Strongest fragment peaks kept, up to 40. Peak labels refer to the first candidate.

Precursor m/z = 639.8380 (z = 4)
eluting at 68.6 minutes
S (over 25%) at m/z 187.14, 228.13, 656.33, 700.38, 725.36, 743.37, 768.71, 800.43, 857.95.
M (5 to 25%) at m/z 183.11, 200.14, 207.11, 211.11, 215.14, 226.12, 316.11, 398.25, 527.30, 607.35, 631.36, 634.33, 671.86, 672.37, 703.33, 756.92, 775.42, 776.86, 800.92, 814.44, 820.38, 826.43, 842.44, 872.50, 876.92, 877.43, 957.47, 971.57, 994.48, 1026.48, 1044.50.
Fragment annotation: 631.36 -> y5+, 872.50 -> y7+ +QL, 971.57 -> y8+ +V, 607.35 -> y10++ +EL, 671.86 -> y11++ +E, 700.38 -> y12++ +G, 756.92 -> y13++ +L, 800.43 -> y14++ +S, 857.95 -> y15++ +D, 634.33 -> y17+++ +SV, 398.25 -> b3+ +RQL, 656.33 -> b5+ +EE, 743.37 -> b6+ +S, 842.44 -> b7+ +V, 957.47 -> b8+ +D, 1044.50 -> b9+ +S, 725.36 -> b6-H2O+, 1026.48 -> b9-H2O+, 814.44 -> a7+, 200.14 -> internal VQ-CO, 228.13 -> internal VQ, 316.11 -> internal GEE
Candidates, best first:
  RQLEESVDSLGEELVQLRAQEK | secure
Mods: none
Matched intensity: 68%
From protein: Kinesin-1 heavy chain (Kif5b, Q61768)
Precursor neutral mass: 2555.323 Da
Stretches of unproven order: R1-L3, E13-L14, Q16-L17, R18-K22

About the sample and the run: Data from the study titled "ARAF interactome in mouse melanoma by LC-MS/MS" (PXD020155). The sample was sourced from Mus musculus. Sample conditions: strain: NRAS-mutated mouse melanoma cells; material: cultured melanoma cells; medium: HAM F-12 with 10% fetal bovine serum; extract: anti-ARAF immunoprecipitation, on-bead tryptic digest. Protein digestion was performed with trypsin. Fragmentation: HCD; instrument: Q Exactive HF-X.